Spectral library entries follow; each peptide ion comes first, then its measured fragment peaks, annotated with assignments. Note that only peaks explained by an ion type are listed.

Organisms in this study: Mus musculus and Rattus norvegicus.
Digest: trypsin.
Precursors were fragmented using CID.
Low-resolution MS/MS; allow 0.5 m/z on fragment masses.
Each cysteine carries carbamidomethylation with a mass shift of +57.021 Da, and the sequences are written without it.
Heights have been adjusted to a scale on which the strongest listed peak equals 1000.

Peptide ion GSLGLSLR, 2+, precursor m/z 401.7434
157.13 / 26 "y1-H2O"
175.03 / 51 "y1"
240.06 / 262 "b3-H2O"
258.16 / 41 "b3"
288.15 / 91 "y2"
297.12 / 44 "b4-H2O"
315.14 / 125 "b4"
329.68 / 565 "y6(2+)"
375.18 / 604 "y3"
410.19 / 119 "b5-H2O"
428.25 / 203 "b5"
471.23 / 29 "y4-NH3"
488.31 / 265 "y4"
497.22 / 33 "b6-H2O"
515.34 / 34 "b6"
545.32 / 1000 "y5"
658.41 / 120 "y6"
Reliability: high

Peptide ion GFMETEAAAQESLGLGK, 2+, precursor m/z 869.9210
374.22 / 205 "y4"
487.45 / 104 "y5 or y10(2+)"
574.37 / 230 "y6"
677.29 / 185 "b6-H2O"
685.45 / 102 "y7-H2O"
695.29 / 112 "b6"
703.42 / 397 "y7"
748.28 / 240 "b7-H2O"
766.27 / 131 "b7"
768.14 / 70 "y15(2+)"
814.55 / 158 "y8-NH3"
819.40 / 339 "b8-H2O"
831.48 / 627 "y8"
832.64 / 112 "y8+i"
837.52 / 351 "b8"
890.36 / 193 "b9-H2O"
902.56 / 1000 "y9"
908.47 / 182 "b9"
973.62 / 789 "y10"
1036.50 / 133 "b10"
1044.68 / 555 "y11"
1165.54 / 180 "b11"
1173.70 / 249 "y12"
1274.74 / 183 "y13"
1347.75 / 156 "b13-H2O"
1365.66 / 129 "b13"
1535.73 / 478 "b15"
Reliability: high

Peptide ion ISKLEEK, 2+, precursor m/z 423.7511
129.01 / 344 "y1-H2O"
147.06 / 185 "y1"
173.13 / 144 "a2"
276.11 / 528 "y2"
323.65 / 314 "y5(2+)"
367.22 / 770 "y6(2+)"
442.20 / 150 "b4"
518.26 / 710 "y4"
571.35 / 497 "b5"
646.39 / 700 "y5"
700.38 / 293 "b6"
733.42 / 1000 "y6"
Reliability: fairly high

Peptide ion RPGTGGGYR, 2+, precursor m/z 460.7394
373.83 / 287 "b8(2+) or y8-H2O(2+)"
378.23 / 242 "y3-NH3"
509.22 / 209 "y5"
583.35 / 349 "b7"
610.37 / 207 "y6"
667.39 / 423 "y7"
718.41 / 279 "a8"
729.35 / 221 "b8-NH3"
746.41 / 508 "b8"
764.41 / 1000 "y8"
Reliability: high